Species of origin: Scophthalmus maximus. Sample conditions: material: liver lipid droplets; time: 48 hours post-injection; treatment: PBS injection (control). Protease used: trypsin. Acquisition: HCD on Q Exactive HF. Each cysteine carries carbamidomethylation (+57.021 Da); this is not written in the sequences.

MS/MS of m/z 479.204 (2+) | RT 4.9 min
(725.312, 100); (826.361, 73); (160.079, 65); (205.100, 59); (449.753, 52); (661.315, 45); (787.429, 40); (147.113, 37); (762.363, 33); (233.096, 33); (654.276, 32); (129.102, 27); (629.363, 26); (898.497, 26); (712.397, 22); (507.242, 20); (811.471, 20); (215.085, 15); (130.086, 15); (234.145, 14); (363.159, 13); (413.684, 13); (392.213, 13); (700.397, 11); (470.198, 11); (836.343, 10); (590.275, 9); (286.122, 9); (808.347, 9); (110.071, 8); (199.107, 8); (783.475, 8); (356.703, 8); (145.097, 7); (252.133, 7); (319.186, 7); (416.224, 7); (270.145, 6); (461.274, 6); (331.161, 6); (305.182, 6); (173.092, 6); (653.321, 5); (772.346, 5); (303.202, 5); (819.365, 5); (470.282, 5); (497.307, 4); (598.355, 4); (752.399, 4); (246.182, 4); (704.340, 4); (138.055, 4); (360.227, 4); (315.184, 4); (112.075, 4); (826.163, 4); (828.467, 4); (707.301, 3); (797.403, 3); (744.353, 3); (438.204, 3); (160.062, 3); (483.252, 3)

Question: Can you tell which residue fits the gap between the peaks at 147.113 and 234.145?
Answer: The gap is 87.032, which matches serine (S), residue mass 87.032.

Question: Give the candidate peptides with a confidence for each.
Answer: MTAM[+15.9949]DSASK
Assignment confidence: secure

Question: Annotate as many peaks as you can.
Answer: 129.102 is y1-H2O; 130.086 is y1-NH3; 145.097 is int(TA-CO); 147.113 is y1; 173.092 is int(TA); 205.100 is a2; 215.085 is b2-H2O; 233.096 is b2; 234.145 is y2; 286.122 is b3-H2O; 305.182 is y3; 331.161 is y7-CH4SO²⁺; 363.159 is y7²⁺; 392.213 is y4; 413.684 is y8²⁺; 470.198 is precursor-H2O²⁺; 507.242 is y5; 590.275 is y6-CH4SO; 654.276 is y6; 661.315 is y7-CH4SO; 707.301 is y7-H2O; 725.312 is y7; 762.363 is y8-CH4SO; 808.347 is y8-H2O; 826.361 is y8

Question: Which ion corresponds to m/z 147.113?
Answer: That's y1 at m/z 147.113, in other words the last residue (K), charge 1+.

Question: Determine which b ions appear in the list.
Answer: b2.